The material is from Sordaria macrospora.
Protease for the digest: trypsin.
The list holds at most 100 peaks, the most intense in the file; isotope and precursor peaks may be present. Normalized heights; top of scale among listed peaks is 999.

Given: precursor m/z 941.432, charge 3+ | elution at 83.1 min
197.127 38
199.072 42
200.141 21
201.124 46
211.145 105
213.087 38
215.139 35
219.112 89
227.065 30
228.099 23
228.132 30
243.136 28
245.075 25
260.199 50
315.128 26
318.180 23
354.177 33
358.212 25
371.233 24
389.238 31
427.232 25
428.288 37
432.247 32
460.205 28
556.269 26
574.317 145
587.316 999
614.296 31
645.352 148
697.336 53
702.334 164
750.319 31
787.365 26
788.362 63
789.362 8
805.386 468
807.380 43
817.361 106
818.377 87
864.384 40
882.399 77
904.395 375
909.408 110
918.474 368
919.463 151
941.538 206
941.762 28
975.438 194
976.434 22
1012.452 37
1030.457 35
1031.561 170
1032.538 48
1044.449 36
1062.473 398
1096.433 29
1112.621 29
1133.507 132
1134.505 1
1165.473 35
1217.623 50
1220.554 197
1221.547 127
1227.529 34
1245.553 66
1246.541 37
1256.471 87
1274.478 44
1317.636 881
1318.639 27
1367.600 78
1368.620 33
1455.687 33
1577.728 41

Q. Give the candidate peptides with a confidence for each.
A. AFVQDGTYFSEPLFSASASDDPSIDR (confidence 0.99)

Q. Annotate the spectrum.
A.
587.316,y5
702.334,y6
817.361,y7
904.395,y8
975.438,y9
1062.473,y10
1133.507,y11
1220.554,y12
1367.600,y13
1577.728,y15
219.112,b2
318.180,b3
882.399,b8
1245.553,b11
1455.687,b13
1044.449,y10-H2O
864.384,b8-H2O
1012.452,b9-NH3
1227.529,b11-H2O
200.141,int(VQ-CO)
201.124,int(SI)
211.145,int(PL)
213.087,int(DP)
228.132,int(VQ)
358.212,int(PLF)
976.434,y9 isotope
1134.505,y11 isotope
1221.547,y12 isotope

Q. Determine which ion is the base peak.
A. Peak m/z 587.316 -> y5: the last 5 residues (PSIDR), charge 1+.

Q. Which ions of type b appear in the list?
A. b2, b3, b8, b11 and b13.

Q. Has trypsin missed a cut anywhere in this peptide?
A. There are none.

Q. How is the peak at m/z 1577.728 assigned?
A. m/z: 1577.728 | Ion: y15 | Description: the last 15 residues (PLFSASASDDPSIDR), charge 1+